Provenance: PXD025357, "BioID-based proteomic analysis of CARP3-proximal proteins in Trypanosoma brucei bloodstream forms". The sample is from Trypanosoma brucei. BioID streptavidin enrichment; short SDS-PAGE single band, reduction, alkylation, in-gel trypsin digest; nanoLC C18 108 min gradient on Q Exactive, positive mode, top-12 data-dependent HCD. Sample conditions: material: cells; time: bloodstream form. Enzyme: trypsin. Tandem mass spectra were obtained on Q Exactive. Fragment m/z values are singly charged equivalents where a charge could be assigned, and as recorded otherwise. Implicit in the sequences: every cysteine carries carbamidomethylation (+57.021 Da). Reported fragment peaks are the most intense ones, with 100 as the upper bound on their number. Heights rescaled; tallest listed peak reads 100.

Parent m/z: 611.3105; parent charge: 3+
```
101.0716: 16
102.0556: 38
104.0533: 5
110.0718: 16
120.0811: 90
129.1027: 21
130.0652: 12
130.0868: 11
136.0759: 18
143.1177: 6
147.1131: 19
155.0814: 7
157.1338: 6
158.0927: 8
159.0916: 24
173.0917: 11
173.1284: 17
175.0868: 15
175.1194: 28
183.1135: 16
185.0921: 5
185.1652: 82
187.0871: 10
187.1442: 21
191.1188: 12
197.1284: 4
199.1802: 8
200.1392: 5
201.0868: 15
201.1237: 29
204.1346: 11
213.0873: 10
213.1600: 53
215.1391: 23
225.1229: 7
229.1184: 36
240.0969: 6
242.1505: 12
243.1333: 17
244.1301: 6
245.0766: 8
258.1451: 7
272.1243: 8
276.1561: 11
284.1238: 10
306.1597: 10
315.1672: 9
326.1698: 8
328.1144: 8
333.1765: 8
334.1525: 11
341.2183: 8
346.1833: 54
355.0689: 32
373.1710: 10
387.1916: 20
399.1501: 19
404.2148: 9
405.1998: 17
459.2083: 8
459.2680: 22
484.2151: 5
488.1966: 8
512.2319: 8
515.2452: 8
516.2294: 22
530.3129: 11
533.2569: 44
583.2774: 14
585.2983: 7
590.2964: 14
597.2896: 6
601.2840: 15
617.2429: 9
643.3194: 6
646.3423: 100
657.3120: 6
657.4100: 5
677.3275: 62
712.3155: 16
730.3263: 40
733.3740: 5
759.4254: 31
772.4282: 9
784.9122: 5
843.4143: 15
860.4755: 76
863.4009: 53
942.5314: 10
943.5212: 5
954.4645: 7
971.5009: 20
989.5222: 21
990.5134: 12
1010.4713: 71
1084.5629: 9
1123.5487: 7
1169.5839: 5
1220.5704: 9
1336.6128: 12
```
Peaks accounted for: 147.1131 y1; 276.1561 y2; 405.1998 y3; 533.2569 y4; 646.3423 y5; 759.4254 y6; 860.4755 y7; 989.5222 y8; 229.1184 b2; 459.2083 b4; 601.2840 b6; 730.3263 b7; 843.4143 b8; 129.1027 y1-18; 130.0868 y1-17; 258.1451 y2-18; 387.1916 y3-18; 515.2452 y4-18; 516.2294 y4-17; 971.5009 y8-18; 512.2319 b5-18; 583.2774 b6-18; 712.3155 b7-18; 201.1237 a2; 244.1301 internal-TAA; 272.1243 internal-AAE; 373.1710 internal-ETAA; 101.0716 immonium Q; 102.0556 immonium E
Peptide call: LDETAAELETLLQEEK
Estimated probability: 0.99
Chemical formula: C78H130N18O32; Precursor mass error: -0.1 ppm; Bonds covered: 12 of 15; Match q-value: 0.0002; Protein's organism: Trypanosoma brucei; Order taken from the database: L1-D2, E3-T4